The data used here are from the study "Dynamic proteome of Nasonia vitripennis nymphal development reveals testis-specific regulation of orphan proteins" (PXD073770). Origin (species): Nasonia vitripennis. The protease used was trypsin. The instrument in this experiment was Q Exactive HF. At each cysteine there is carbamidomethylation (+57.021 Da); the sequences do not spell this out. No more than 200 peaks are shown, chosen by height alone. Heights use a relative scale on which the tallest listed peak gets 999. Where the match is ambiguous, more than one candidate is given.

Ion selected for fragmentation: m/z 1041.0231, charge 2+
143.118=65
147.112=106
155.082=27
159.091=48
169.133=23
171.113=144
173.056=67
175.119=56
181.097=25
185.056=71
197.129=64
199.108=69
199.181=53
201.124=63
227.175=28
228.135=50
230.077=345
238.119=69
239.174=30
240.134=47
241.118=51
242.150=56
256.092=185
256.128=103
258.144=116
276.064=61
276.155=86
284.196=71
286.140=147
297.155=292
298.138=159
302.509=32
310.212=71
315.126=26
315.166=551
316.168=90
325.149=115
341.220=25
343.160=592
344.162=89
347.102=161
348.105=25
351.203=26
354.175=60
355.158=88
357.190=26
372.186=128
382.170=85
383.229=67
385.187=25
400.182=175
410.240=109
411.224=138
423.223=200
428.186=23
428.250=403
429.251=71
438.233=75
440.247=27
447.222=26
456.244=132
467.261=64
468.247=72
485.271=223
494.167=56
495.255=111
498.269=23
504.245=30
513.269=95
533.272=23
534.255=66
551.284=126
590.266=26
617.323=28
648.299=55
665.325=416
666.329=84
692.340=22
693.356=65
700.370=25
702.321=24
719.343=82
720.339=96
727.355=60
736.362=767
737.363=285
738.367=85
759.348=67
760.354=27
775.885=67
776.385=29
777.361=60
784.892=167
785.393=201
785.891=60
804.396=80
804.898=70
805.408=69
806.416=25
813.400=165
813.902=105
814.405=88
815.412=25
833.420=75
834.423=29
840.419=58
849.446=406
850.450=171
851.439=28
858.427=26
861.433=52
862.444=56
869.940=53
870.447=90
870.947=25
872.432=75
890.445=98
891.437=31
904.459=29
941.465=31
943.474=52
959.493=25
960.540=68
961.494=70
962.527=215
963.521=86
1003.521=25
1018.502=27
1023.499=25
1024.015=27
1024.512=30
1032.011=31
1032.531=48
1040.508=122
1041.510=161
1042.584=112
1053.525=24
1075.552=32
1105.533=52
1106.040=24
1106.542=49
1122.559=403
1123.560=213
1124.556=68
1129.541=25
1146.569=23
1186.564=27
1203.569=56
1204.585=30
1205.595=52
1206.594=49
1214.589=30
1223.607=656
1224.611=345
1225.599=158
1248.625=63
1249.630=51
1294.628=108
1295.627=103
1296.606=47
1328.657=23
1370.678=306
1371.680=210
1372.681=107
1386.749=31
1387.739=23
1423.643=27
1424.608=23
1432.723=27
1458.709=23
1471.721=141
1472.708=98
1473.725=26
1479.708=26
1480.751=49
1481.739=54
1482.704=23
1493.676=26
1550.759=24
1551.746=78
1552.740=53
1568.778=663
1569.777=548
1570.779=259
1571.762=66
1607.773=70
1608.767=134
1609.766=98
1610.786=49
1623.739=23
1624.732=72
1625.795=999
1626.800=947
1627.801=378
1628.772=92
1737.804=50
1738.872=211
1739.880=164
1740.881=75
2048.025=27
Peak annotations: y(1) (147.112) | y(2) (276.155) | y(3) (423.223) | y(4) (551.284) | y(5) (665.325) | y(6) (736.362) | y(7) (849.446) | y(8) (962.527) | y(9) (1122.559) | y(10) (1223.607) | y(11) (1370.678) | y(12) (1471.721) | y(13) (1568.778) | y(13)(2+) (784.892) | y(14) (1625.795) | y(14)(2+) (813.400) | y(15) (1738.872) | y(15)(2+) (869.940) | b(2) (173.056) | b(3) (230.077) | b(4) (343.160) | b(5) (456.244) | b(6) (513.269) | b(9) (858.427) | y(2)-H2O (258.144) | y(4)-H2O (533.272) | y(4)-NH3 (534.255) | y(5)-NH3 (648.299) | y(9)-NH3 (1105.533) | y(10)-H2O (1205.595) | y(12)-H2O(2+) (727.355) | y(13)-H2O (1550.759) | y(13)-NH3 (1551.746) | y(13)-H2O(2+) (775.885) | y(14)-H2O (1607.773) | y(14)-NH3 (1608.767) | y(14)-H2O(2+) (804.396) | y(15)-NH3(2+) (861.433) | b(4)-H2O (325.149) | b(5)-H2O (438.233) | b(6)-H2O (495.255) | b(8)-H2O (693.356) | b(9)-H2O (840.419) | b(10)-H2O (941.465) | b(12)-H2O (1214.589) | a(4) (315.166) | a(5) (428.250) | a(6) (485.271) | p-H2O(2+) (1032.011) | internal-GL-CO (143.118) | internal-GP (155.082) | internal-GL (171.113) | internal-PT-H2O (181.097) | internal-PT (199.108) | internal-LL-CO (199.181) | internal-LL (227.175) | internal-GPT-H2O (238.119) | internal-GPT (256.128) | internal-GLL (284.196) | internal-DGL (286.140) | internal-GLLG (341.220) | internal-PTFT (447.222) | internal-PTFTCL (720.339) | a(4) isotope (316.168) | b(4) isotope (344.162) | a(5) isotope (429.251) | y(5) isotope (666.329) | y(6) isotope (737.363) | y(6) 2nd isotope (738.367) | y(13)-H2O(2+) isotope (776.385) | y(13)(2+) isotope (785.393) | y(13)(2+) 2nd isotope (785.891) | y(14)-H2O(2+) isotope (804.898) | y(14)(2+) isotope (813.902) | y(14)(2+) 2nd isotope (814.405) | y(7) isotope (850.450) | y(15)(2+) isotope (870.447) | y(15)(2+) 2nd isotope (870.947) | y(8) isotope (963.521) | y(9)-NH3 isotope (1106.542) | y(9) isotope (1123.560) | y(9) 2nd isotope (1124.556) | y(10)-H2O isotope (1206.594) | y(10) isotope (1224.611) | y(11) isotope (1371.680) | y(11) 2nd isotope (1372.681) | y(13)-NH3 isotope (1552.740) | y(13) isotope (1569.777) | y(13) 2nd isotope (1570.779) | y(14)-NH3 isotope (1609.766) | y(14) isotope (1626.800) | y(14) 2nd isotope (1627.801) | y(15) isotope (1739.880) | y(15) 2nd isotope (1740.881)
Proposed sequence: GDGLLGPTFTCLIANQFEK, 99%
Mods: only the fixed ones
Error: +0.8 ppm
Intensity explained: 72%
Bonds covered: 17 of 18
Precursor neutral mass: 2080.032 Da
Order not shown by the fragments: G1-D2